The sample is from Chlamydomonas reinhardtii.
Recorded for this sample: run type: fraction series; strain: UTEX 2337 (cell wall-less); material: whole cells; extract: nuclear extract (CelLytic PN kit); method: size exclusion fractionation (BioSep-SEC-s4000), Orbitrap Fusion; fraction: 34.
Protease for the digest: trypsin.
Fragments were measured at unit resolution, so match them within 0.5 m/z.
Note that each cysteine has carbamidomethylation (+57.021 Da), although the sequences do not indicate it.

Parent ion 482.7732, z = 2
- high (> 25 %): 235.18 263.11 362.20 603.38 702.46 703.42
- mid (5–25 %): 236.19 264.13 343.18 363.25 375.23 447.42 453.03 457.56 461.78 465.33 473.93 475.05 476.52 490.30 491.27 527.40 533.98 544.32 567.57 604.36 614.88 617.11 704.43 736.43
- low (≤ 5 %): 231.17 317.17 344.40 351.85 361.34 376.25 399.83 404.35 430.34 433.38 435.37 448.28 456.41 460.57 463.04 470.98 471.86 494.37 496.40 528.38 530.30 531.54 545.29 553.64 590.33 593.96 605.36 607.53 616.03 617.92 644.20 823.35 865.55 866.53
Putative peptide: VYVIDTVR, firm, 99%
Calculated monoisotopic mass: 963.5389 Da | Matched intensity: 58% | Cleavages seen: 5 of 7 | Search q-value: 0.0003 | Protein match: Glycosyl transferase CAP10 domain-containing protein (CHLRE_16g694750v5, A0A2K3CSD9) | Position in protein: 91-98 | Observed mass: 963.532 Da | Order not shown by the fragments: T6-R8
Fragment assignments:
375.23 y3
490.30 y4
603.38 y5
702.46 y6
865.55 y7
263.11 b2
362.20 b3
590.33 b5
235.18 a2
473.93 p-H2O²⁺
363.25 b3 iso1
491.27 y4 iso1
604.36 y5 iso1
703.42 y6 iso1